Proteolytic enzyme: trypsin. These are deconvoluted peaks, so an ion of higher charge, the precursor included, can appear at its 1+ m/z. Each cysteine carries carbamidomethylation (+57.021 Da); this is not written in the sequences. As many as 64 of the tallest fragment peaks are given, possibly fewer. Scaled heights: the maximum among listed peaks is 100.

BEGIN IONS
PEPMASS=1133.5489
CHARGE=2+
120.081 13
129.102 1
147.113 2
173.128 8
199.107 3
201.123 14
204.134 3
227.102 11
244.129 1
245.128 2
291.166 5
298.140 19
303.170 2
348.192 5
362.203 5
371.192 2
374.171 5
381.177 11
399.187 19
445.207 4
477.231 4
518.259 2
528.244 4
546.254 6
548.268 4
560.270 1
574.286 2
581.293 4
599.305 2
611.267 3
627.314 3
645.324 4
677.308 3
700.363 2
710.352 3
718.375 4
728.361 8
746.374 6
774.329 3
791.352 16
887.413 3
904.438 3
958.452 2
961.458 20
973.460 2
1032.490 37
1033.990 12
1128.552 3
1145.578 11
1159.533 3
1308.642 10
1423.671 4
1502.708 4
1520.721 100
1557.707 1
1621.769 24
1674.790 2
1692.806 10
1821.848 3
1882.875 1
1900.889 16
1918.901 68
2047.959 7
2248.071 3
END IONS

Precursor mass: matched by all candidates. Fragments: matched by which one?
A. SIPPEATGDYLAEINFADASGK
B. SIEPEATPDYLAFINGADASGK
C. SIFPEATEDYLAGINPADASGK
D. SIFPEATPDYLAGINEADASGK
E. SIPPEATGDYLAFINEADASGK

It is D, SIFPEATPDYLAGINEADASGK. b and y ions matched in the spectrum: 7 for A, 7 for B, 16 for C, 25 for D and 10 for E.

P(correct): 99%
Annotated peaks: [(147.113, "y1"), (204.134, "y2"), (291.166, "y3"), (362.203, "y4"), (477.231, "y5"), (548.268, "y6"), (677.308, "y7"), (791.352, "y8"), (904.438, "y9"), (961.458, "y10"), (1032.490, "y11"), (1145.578, "y12"), (1308.642, "y13"), (1423.671, "y14"), (1520.721, "y15"), (1621.769, "y16"), (1692.806, "y17"), (1821.848, "y18"), (1918.901, "y19"), (201.123, "b2"), (348.192, "b3"), (574.286, "b5"), (645.324, "b6"), (746.374, "b7"), (958.452, "b9"), (129.102, "y1-H2O"), (774.329, "y8-NH3"), (887.413, "y9-NH3"), (1128.552, "y12-NH3"), (1502.708, "y15-H2O"), (1674.790, "y17-H2O"), (1900.889, "y19-H2O"), (2047.959, "y20-H2O"), (627.314, "b6-H2O"), (728.361, "b7-H2O"), (173.128, "a2"), (718.375, "a7"), (199.107, "internal TP"), (227.102, "internal PE"), (245.128, "internal FP"), (298.140, "internal PEA"), (374.171, "internal FPE"), (399.187, "internal PEAT"), (445.207, "internal FPEA"), (560.270, "internal PDYLA"), (611.267, "internal PEATPD"), (120.081, "immonium F")]